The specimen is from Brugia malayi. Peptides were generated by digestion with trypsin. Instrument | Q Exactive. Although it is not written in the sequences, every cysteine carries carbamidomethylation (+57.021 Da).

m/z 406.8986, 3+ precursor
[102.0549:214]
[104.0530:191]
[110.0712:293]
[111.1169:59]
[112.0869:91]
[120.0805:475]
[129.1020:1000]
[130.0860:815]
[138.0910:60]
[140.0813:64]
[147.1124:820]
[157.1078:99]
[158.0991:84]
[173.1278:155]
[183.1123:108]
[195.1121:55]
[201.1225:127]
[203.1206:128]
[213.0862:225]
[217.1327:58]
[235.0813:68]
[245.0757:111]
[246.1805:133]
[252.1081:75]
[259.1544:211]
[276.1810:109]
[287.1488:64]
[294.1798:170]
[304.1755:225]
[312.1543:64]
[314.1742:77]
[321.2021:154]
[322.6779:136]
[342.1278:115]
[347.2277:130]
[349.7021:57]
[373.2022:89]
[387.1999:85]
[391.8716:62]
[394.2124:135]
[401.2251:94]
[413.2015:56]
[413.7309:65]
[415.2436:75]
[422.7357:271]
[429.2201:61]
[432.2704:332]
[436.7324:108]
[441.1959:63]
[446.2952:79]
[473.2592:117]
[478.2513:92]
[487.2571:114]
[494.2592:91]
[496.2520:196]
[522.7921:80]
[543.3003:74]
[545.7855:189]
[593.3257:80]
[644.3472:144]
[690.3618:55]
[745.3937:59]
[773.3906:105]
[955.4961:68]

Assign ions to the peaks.
147.1124: y1 +K, 246.1805: y2 +V, 347.2277: y3 +T, 446.2952: y4 +V, 690.3618: y6 +DE, 394.2124: y7^2 +P, 304.1755: b2 +RF, 432.2704: b3 +K, 644.3472: b5 +PD, 322.6779: b5^2, 773.3906: b6 +E, 387.1999: b6^2, 436.7324: b7^2 +V, 487.2571: b8^2 +T, 129.1020: y1-18, 130.0860: y1-17, 522.7921: y9-18^2, 287.1488: b2-17, 415.2436: b3-17, 955.4961: b8-18, 478.2513: b8-18^2, 276.1810: a2, 745.3937: a6, 401.2251: parent-17^3, 173.1278: int(VT-28), 183.1123: int(VT-18), 201.1225: int(VT), 213.0862: int(PD), 245.0757: int(DE), 342.1278: int(PDE), 441.1959: int(PDEV), 102.0549: imm. E, 112.0869: imm. R-17, 120.0805: imm. F

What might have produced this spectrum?
RFKPDEVTVK
Match confidence: 99%

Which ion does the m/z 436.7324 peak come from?
The peak at m/z 436.7324 is assigned to b7^2, which represents the first 7 residues (RFKPDEV), charge 2+.

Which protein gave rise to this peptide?
Bm8701 (Bm8701, A0A0H5S1Y9), residues 107 to 116.

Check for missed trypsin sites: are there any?
The sequence shows 1: after R1.